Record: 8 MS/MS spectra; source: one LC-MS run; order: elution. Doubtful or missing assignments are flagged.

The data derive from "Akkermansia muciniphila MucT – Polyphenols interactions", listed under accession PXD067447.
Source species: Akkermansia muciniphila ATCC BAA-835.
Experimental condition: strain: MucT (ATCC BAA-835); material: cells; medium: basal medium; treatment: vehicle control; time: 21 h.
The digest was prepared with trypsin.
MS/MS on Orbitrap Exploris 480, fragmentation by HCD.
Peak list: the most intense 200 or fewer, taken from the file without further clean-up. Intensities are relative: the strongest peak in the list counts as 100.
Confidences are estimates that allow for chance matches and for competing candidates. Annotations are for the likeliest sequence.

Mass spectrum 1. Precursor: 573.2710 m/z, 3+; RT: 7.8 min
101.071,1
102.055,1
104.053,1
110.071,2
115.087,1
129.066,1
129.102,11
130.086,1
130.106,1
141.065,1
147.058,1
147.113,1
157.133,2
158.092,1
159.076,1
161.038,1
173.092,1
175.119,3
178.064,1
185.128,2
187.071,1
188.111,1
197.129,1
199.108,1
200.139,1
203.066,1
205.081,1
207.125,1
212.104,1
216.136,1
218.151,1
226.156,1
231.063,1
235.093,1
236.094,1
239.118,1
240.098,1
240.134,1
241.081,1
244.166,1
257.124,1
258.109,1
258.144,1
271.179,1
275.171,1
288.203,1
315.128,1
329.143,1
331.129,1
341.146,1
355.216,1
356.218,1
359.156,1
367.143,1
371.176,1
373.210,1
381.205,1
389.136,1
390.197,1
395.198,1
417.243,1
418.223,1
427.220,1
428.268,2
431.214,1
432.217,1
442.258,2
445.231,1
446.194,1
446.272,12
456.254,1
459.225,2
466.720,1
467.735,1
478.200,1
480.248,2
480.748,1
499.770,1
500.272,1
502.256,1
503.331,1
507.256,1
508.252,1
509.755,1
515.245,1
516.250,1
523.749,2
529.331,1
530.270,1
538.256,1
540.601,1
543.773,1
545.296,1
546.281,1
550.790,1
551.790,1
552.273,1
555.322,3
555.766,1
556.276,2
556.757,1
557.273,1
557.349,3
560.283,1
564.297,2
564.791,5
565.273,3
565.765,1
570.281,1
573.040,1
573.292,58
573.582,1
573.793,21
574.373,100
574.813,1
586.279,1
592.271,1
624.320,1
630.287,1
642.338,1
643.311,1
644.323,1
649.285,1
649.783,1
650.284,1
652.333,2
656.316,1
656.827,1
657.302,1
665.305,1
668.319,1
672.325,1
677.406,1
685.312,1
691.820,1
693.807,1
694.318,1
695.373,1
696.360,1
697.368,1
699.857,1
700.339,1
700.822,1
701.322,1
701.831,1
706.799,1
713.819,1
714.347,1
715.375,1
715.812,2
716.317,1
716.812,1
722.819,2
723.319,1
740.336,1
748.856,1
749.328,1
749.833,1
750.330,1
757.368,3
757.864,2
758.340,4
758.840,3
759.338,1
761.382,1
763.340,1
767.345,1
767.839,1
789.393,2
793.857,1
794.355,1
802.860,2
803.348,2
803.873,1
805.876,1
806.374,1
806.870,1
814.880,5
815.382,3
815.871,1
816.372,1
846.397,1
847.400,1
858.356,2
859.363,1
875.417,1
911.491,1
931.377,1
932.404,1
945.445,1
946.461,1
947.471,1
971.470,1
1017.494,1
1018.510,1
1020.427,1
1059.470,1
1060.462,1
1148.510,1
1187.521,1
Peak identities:
mz,ion
205.081,y2
1020.427,y9
1148.510,y10
767.345,y13++
802.860,y14++
185.128,b2
570.281,b5
699.857,b12++
757.368,b13++
814.880,b14++
187.071,y2-H2O
389.136,y4-H2O
565.765,y10-H2O++
630.287,y11-NH3++
693.807,y12-H2O++
694.318,y12-NH3++
758.340,y13-H2O++
793.857,y14-H2O++
794.355,y14-NH3++
552.273,b5-H2O
748.856,b13-NH3++
805.876,b14-H2O++
806.374,b14-NH3++
157.133,a2
101.071,immonium Q
102.055,immonium E
757.864,b13++ iso1
758.840,y13-H2O++ iso1
759.338,y13-H2O++ iso2
806.870,b14-NH3++ iso1
815.382,b14++ iso1
Possible identities: {"LAEQQKQEREASDDA": "high, 90%"}
Mass error: -0.2 ppm
Intensity explained: 11%
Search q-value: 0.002

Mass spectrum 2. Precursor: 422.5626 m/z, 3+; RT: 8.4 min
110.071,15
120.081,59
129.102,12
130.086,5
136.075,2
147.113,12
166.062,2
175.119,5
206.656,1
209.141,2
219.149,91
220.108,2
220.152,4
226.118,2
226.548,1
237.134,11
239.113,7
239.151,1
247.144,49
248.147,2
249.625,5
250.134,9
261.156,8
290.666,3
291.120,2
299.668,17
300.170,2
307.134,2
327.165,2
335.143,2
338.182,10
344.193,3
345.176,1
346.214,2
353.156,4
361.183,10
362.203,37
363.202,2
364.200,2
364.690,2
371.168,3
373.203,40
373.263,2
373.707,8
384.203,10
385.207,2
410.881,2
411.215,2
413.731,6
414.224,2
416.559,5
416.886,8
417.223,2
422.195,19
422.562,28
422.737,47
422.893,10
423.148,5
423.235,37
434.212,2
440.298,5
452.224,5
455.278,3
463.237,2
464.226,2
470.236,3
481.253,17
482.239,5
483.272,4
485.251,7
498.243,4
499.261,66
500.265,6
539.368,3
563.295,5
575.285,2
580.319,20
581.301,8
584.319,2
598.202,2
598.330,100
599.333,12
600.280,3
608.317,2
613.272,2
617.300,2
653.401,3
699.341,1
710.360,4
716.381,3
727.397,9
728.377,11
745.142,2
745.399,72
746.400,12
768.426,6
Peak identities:
mz,ion
175.119,y1
361.183,y3
498.243,y4
249.625,y4++
613.272,y5
307.134,y5++
470.236,y8++
440.298,b4
539.368,b5
653.401,b6
768.426,b7
575.285,y10-NH3++
239.151,b2-NH3
120.081,b2-NH3++
416.559,p-H2O+++
416.886,p-NH3+++
422.562,p+++
110.071,immonium H
417.223,p-NH3+++ iso1
422.893,p+++ iso1
Possible identities: {"VRALVNDHGER": "very high, 99%"}
Mass error: +1.8 ppm
Intensity explained: 17%
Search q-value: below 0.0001
Likely co-fragmented peptide: VFVHTNK/2 at m/z 422.74, with y1 147.113, b2 247.144, y2 261.156, b3 346.214, y3 362.203, b4 483.272, y4 499.261, b5 584.319, y5 598.330, y6 745.399

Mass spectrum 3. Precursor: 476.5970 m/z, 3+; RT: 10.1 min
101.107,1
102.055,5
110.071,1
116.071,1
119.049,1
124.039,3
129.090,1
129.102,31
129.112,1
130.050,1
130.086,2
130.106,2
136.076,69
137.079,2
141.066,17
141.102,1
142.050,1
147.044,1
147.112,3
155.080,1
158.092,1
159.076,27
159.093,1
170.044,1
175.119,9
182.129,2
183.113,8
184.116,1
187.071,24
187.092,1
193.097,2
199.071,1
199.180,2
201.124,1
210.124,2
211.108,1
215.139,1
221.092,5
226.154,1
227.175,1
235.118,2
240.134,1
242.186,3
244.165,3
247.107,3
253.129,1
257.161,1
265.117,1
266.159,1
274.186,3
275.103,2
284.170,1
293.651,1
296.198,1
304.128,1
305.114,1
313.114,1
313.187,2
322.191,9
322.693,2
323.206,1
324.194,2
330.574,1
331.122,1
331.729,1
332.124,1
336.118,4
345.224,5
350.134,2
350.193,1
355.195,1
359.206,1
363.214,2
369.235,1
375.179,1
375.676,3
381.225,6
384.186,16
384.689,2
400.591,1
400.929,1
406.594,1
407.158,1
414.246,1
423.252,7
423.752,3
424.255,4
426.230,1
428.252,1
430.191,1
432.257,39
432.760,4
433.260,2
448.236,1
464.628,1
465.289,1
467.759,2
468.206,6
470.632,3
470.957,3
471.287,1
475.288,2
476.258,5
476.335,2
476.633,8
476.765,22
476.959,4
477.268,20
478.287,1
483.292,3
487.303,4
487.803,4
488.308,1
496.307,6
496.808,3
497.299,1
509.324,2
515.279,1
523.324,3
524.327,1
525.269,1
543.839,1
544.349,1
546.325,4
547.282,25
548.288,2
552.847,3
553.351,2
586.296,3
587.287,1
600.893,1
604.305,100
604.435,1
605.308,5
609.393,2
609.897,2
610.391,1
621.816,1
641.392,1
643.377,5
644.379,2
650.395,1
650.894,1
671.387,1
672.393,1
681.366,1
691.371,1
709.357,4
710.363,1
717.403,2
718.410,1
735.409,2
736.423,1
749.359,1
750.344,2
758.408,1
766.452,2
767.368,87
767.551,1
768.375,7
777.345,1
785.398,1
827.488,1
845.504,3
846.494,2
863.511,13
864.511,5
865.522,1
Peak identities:
mz,ion
147.112,y1
546.325,y5
643.377,y6
322.191,y6++
758.408,y7
785.398,b7
129.102,y1-H2O
130.086,y1-NH3
201.124,y2-NH3
313.187,y6-H2O++
523.324,b5-H2O
102.055,a1
215.139,a2
101.107,immonium K
322.693,y6++ iso1
524.327,b5-H2O iso1
644.379,y6 iso1
Possible identities: {"ELKAVEDPAEKAK": "moderate, 80%"}

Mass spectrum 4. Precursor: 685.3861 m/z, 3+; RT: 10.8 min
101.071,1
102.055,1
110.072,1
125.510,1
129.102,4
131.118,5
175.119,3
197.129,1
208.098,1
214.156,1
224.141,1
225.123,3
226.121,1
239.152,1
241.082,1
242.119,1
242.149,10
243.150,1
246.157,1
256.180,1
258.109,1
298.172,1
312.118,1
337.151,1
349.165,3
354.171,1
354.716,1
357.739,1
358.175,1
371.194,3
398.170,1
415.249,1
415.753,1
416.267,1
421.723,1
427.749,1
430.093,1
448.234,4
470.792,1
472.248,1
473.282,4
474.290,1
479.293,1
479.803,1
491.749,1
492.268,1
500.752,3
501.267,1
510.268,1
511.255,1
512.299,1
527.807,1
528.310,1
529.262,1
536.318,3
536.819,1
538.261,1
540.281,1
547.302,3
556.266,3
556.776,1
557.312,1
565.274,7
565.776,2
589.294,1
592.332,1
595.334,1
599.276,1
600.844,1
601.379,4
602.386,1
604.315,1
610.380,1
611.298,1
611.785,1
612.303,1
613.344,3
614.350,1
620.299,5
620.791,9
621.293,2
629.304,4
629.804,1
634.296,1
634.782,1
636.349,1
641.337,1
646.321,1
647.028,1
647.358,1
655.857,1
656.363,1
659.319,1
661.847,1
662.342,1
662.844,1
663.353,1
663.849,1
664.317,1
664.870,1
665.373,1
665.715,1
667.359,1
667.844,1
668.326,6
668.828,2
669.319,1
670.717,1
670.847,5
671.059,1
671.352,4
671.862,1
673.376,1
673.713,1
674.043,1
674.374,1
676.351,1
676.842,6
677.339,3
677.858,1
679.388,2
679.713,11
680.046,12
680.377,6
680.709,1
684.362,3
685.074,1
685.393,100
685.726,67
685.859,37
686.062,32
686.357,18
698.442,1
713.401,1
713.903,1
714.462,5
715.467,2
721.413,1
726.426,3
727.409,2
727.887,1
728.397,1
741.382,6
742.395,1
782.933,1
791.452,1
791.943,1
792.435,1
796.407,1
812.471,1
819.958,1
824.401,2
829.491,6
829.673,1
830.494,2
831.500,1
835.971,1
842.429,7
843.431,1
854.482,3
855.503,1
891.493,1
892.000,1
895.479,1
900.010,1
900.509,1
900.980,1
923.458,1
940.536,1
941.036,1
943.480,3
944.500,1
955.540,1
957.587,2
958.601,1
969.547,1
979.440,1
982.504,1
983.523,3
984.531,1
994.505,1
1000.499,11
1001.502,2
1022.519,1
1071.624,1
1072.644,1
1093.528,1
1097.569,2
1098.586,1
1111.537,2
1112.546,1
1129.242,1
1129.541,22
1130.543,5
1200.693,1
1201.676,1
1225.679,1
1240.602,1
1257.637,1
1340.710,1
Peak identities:
mz,ion
175.119,y1
416.267,y3
473.282,y4
601.379,y5
714.462,y6
357.739,y6++
829.491,y7
415.249,y7++
957.587,y8
479.293,y8++
1071.624,y9
536.318,y9++
1200.693,y10
600.844,y10++
664.870,y11++
721.413,y12++
835.971,y15++
900.010,y16++
256.180,b2
512.299,b5
613.344,b6
726.426,b7
854.482,b8
427.749,b8++
983.523,b9
492.268,b9++
1097.569,b10
1225.679,b11
1340.710,b12
670.847,b12++
791.452,b14++
819.958,b15++
940.536,b17++
812.471,y7-NH3
470.792,y8-NH3++
527.807,y9-NH3++
592.332,y10-NH3++
655.857,y11-H2O++
656.363,y11-NH3++
891.493,y16-NH3++
969.547,y17-NH3++
239.152,b2-NH3
595.334,b6-H2O
298.172,b6-H2O++
354.716,b7-H2O++
540.281,b10-H2O++
661.847,b12-H2O++
662.342,b12-NH3++
782.933,b14-NH3++
679.388,p-H2O+++
679.713,p-NH3+++
358.175,int NKD
101.071,immonium Q
102.055,immonium E
415.753,y7++ iso1
528.310,y9-NH3++ iso1
536.819,y9++ iso1
602.386,y5 iso1
614.350,b6 iso1
662.844,b12-NH3++ iso1
665.373,y11++ iso1
671.352,b12++ iso1
680.046,p-NH3+++ iso1
680.377,p-NH3+++ iso2
680.709,p-NH3+++ iso3
715.467,y6 iso1
830.494,y7 iso1
831.500,y7 iso2
892.000,y16-NH3++ iso1
941.036,b17++ iso1
984.531,b9 iso1
Possible identities: {"VRQGATLQENKDIKGQIR": "very high, 99%"}
Mass error: -1.3 ppm
Intensity explained: 20%
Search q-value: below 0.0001
Likely co-fragmented peptide: LQEGTTGHVVCAR/2 at m/z 685.85, with b2 242.149, y2 246.157, y3 349.165, b3 371.194, y4 448.234, b5 529.262, y5 547.302, y6 684.362, y7 741.382, y8 842.429, b9 923.458, y9 943.480, y10 1000.499, y11 1129.541

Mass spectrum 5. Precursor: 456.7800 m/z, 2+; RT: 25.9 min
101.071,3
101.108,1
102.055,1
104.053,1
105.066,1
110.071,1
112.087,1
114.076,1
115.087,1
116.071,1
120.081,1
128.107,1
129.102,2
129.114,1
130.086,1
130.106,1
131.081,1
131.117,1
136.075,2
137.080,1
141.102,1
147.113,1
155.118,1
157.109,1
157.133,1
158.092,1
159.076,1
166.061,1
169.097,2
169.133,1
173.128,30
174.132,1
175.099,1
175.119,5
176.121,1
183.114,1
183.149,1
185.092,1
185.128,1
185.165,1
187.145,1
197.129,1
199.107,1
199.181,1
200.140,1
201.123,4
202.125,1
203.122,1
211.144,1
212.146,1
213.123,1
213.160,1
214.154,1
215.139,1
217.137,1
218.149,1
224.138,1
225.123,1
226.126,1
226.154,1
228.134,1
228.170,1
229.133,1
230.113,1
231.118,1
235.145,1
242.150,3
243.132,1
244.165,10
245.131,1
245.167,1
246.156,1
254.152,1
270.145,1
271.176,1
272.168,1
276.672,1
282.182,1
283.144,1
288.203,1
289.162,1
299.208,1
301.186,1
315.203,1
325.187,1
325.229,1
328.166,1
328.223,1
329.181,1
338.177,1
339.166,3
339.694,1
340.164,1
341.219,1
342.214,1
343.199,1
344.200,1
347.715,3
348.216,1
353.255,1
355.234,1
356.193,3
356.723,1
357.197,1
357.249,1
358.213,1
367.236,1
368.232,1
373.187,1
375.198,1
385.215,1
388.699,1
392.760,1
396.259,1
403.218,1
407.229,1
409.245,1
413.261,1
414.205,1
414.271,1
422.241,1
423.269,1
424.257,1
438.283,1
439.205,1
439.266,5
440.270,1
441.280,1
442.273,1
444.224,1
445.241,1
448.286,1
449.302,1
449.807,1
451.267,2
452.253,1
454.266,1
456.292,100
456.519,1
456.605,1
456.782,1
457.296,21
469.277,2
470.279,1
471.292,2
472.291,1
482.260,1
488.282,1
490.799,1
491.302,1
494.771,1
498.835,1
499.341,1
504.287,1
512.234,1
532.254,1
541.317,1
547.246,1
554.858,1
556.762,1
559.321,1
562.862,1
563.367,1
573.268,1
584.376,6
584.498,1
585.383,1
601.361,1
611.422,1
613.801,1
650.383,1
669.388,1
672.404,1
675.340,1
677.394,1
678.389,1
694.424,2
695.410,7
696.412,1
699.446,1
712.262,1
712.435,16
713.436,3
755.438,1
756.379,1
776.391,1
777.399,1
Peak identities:
mz,ion
147.113,y1
244.165,y2
357.249,y3
471.292,y4
584.376,y5
712.435,y6
356.723,y6++
413.261,y7++
201.123,b2
329.181,b3
669.388,b6
129.102,y1-H2O
130.086,y1-NH3
226.154,y2-H2O
454.266,y4-NH3
695.410,y6-NH3
183.114,b2-H2O
424.257,b4-H2O
173.128,a2
301.186,a3
456.782,p++
183.149,int LP-CO
200.140,int LN-CO
211.144,int LP
214.154,int IQ-CO
228.134,int LN
242.150,int IQ
325.187,int NLP
341.219,int LNL
355.234,int IQL
356.193,int QLN
469.277,int IQLN
101.071,immonium Q
101.108,immonium K
130.106,y1-H2O iso1
174.132,a2 iso1
202.125,b2 iso1
245.167,y2 iso1
357.197,int QLN iso1
470.279,int IQLN iso1
472.291,y4 iso1
585.383,y5 iso1
696.412,y6-NH3 iso1
713.436,y6 iso1
Possible identities: {"SIQLNLPK": "very high, 99%"}
Mass error: +1.6 ppm
Intensity explained: 36%
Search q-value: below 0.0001
Likely co-fragmented peptide: ELLALEAR/2 at m/z 457.77, with y1 175.119, b2 243.132, y2 246.156, y3 375.198, y4 488.282, y5 559.321, y6 672.404

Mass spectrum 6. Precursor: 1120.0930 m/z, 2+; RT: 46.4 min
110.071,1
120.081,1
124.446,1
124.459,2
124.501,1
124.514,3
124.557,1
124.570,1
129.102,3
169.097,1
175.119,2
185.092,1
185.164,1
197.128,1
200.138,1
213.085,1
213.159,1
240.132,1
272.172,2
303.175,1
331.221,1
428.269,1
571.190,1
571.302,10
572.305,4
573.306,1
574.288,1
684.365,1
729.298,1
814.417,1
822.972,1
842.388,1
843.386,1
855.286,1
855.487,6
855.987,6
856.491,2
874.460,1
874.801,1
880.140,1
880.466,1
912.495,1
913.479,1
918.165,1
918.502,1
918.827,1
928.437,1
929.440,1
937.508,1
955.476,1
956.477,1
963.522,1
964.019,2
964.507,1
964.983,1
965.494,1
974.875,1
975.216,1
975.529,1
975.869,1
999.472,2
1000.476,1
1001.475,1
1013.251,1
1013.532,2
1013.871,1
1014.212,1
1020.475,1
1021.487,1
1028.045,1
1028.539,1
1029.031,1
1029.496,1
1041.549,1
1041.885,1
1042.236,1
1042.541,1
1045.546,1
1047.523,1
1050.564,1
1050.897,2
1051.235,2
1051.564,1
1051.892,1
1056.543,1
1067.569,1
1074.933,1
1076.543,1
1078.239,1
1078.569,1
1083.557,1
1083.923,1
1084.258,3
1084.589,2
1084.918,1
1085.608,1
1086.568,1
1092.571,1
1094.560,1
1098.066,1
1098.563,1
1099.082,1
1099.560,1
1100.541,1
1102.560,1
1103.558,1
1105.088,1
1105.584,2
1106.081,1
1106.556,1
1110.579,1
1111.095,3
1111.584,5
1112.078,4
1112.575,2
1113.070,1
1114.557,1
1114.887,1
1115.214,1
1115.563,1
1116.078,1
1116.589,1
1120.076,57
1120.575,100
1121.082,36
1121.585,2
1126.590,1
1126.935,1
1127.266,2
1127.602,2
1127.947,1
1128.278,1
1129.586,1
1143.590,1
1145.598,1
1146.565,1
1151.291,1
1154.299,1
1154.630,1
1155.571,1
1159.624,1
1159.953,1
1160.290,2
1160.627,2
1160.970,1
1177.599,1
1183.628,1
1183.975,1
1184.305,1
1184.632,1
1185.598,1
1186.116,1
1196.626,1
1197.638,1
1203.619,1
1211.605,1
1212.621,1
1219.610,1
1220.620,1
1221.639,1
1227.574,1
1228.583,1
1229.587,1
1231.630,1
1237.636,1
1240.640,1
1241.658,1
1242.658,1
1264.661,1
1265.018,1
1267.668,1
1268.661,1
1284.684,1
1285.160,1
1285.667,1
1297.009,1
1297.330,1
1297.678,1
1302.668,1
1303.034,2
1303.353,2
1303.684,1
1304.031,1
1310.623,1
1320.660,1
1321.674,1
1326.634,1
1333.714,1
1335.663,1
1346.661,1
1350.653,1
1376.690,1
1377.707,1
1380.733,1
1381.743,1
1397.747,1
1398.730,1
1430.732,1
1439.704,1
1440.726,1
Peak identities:
mz,ion
175.119,y1
331.221,y2
855.487,y15++
963.522,y17++
1028.045,y18++
185.092,b2
729.298,b7
842.388,b8
955.476,b9
1439.704,b14
1196.626,y10-NH3
1267.668,y11-NH3
1067.569,y19-H2O++
1350.653,b13-H2O
1111.095,p-H2O++
1111.584,p-NH3++
843.386,b8 iso1
855.987,y15++ iso1
856.491,y15++ iso2
956.477,b9 iso1
964.019,y17++ iso1
1028.539,y18++ iso1
1112.078,p-NH3++ iso1
1112.575,p-NH3++ iso2
1113.070,p-NH3++ iso3
1268.661,y11-NH3 iso1
Possible identities: {"SPETDAQLIAENVAVQLERR": "high, 90%"}
Mass error: +4.9 ppm
Intensity explained: 11%
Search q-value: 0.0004

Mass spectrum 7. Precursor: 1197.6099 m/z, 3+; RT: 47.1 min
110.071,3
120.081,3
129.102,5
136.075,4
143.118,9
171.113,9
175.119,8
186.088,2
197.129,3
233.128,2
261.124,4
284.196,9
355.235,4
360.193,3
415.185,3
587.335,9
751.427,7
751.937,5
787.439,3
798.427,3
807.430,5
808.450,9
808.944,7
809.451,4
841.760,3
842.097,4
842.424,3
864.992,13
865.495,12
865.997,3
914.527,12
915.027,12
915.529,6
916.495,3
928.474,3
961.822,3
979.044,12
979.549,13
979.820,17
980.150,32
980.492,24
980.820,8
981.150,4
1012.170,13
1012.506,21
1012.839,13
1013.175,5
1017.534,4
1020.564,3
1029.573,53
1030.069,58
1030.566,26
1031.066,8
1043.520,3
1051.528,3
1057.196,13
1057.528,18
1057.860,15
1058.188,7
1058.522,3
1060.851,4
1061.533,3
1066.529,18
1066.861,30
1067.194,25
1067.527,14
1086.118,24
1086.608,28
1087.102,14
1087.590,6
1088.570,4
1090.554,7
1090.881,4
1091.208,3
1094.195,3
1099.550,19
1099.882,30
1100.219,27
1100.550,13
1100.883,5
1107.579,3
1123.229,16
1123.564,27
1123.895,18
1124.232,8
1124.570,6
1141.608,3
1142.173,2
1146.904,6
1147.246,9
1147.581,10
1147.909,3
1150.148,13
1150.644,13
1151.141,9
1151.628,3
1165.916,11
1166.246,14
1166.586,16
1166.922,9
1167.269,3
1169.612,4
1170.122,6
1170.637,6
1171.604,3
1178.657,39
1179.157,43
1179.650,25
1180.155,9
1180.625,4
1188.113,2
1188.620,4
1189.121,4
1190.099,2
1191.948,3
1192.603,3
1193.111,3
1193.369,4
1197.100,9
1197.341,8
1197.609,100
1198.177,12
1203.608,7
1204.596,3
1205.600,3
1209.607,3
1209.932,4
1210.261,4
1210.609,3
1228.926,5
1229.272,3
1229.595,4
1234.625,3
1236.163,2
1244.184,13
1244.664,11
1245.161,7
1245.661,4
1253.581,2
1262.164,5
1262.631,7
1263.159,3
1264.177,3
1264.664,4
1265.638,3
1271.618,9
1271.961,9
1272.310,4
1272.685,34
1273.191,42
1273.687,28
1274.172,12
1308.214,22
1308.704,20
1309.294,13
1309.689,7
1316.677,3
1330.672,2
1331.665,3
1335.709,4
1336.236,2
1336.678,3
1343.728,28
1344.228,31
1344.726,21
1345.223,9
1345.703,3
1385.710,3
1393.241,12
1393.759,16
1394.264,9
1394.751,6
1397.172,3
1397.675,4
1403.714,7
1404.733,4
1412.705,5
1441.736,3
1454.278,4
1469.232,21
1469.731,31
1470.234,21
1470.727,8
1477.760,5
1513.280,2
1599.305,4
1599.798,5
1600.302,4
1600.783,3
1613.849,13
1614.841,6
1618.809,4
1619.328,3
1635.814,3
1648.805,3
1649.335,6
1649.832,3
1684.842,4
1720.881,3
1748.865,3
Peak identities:
mz,ion
175.119,y1
587.335,y5
787.439,y7
916.495,y8
1017.534,y9
1088.570,y10
1203.608,y11
1316.677,y12
1403.714,y13
1613.849,y15
807.430,y15++
1618.809,y29++
171.113,b2
284.196,b3
355.235,b4
1385.710,y13-H2O
798.427,y15-H2O++
1141.608,b11-H2O
143.118,a2
1191.948,p-NH3+++
1197.609,p+++
120.081,immonium F
136.075,immonium Y
1614.841,y15 iso1
Possible identities: {"GILAPDTEFSKADYVQELPISLDATETVPVLCR": "high, 90%"}
Mass error: -4.1 ppm
Intensity explained: 11%
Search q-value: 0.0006

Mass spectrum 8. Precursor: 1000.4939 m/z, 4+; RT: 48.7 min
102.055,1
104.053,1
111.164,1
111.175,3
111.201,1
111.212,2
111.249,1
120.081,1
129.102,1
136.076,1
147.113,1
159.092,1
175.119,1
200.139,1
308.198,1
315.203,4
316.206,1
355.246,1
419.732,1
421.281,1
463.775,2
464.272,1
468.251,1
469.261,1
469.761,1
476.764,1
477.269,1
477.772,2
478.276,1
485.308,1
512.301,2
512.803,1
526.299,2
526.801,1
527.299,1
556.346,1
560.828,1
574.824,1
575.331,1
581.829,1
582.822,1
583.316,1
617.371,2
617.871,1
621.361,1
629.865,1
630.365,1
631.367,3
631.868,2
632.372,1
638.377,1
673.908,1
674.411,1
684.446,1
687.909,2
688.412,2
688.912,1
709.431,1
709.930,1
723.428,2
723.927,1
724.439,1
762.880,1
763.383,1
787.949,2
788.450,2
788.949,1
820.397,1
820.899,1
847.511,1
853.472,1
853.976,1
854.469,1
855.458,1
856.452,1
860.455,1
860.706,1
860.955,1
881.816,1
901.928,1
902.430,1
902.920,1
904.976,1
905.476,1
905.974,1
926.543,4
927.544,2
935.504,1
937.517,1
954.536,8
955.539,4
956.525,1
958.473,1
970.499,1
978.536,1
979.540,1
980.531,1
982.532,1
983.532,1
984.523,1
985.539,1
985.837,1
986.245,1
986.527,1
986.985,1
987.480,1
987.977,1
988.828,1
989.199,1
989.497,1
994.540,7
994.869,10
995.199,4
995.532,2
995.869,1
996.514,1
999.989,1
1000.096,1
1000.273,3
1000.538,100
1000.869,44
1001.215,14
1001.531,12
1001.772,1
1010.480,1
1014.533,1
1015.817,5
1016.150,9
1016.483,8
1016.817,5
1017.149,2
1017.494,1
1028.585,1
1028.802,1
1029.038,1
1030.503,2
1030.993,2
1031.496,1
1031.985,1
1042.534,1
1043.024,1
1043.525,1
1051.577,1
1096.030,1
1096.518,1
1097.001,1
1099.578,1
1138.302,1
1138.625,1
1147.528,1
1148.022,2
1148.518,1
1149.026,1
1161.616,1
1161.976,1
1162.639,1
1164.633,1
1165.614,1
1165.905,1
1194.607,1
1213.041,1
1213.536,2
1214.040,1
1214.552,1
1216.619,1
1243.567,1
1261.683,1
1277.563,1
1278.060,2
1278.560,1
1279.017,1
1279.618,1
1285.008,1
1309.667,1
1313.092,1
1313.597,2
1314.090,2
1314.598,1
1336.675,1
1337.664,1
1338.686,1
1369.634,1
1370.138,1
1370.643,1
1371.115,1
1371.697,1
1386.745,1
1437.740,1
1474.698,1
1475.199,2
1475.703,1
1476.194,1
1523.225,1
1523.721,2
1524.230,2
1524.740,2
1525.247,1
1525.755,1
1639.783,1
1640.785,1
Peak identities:
mz,ion
147.113,y1
315.203,y3
485.308,y5
556.346,y6
684.446,y7
847.511,y8
978.536,y9
1164.633,y10
582.822,y10++
1336.675,y12
1437.740,y13
762.880,y14++
1639.783,y15
820.397,y15++
901.928,y16++
958.473,y17++
986.985,y18++
1030.503,y19++
1096.030,y20++
1147.528,y21++
1213.041,y22++
1277.563,y23++
1313.092,y24++
1369.634,y25++
1474.698,y27++
1523.225,y28++
1015.817,y28+++
355.246,b3
855.458,b7
954.536,b8
477.772,b8++
1051.577,b9
526.299,b9++
574.824,b10++
631.367,b11++
687.909,b12++
723.428,b13++
787.949,b14++
853.472,b15++
904.976,b16++
970.499,b17++
1042.534,b19++
129.102,y1-H2O
200.139,y2-H2O
120.081,b2-NH3++
419.732,b7-NH3++
937.517,b8-NH3
469.261,b8-NH3++
926.543,a8
308.198,int PPI
421.281,int PPIL
621.361,int PPILAE
102.055,immonium E
104.053,immonium M
136.076,immonium Y
159.092,immonium W
316.206,y3 iso1
469.761,b8-NH3++ iso1
478.276,b8++ iso1
526.801,b9++ iso1
527.299,b9++ iso2
631.868,b11++ iso1
632.372,b11++ iso2
688.412,b12++ iso1
688.912,b12++ iso2
723.927,b13++ iso1
763.383,y14++ iso1
788.450,b14++ iso1
788.949,b14++ iso2
820.899,y15++ iso1
853.976,b15++ iso1
902.430,y16++ iso1
905.476,b16++ iso1
905.974,b16++ iso2
927.544,a8 iso1
955.539,b8 iso1
979.540,y9 iso1
987.480,y18++ iso1
987.977,y18++ iso2
1016.150,y28+++ iso1
1016.483,y28+++ iso2
1016.817,y28+++ iso3
1148.022,y21++ iso1
1148.518,y21++ iso2
1149.026,y21++ iso3
1213.536,y22++ iso1
1214.040,y22++ iso2
1214.552,y22++ iso3
1278.060,y23++ iso1
1278.560,y23++ iso2
1313.597,y24++ iso1
1314.090,y24++ iso2
1314.598,y24++ iso3
1370.138,y25++ iso1
1370.643,y25++ iso2
1475.199,y27++ iso1
1475.703,y27++ iso2
1476.194,y27++ iso3
1523.721,y28++ iso1
1524.230,y28++ iso2
1524.740,y28++ iso3
1640.785,y15 iso1
Possible identities: {"RVVKEENVPPILAEMCMSGLYDSTGDWMYKAGLPAK": "very high, 99%"}
Mass error: +0.4 ppm
Intensity explained: 36%
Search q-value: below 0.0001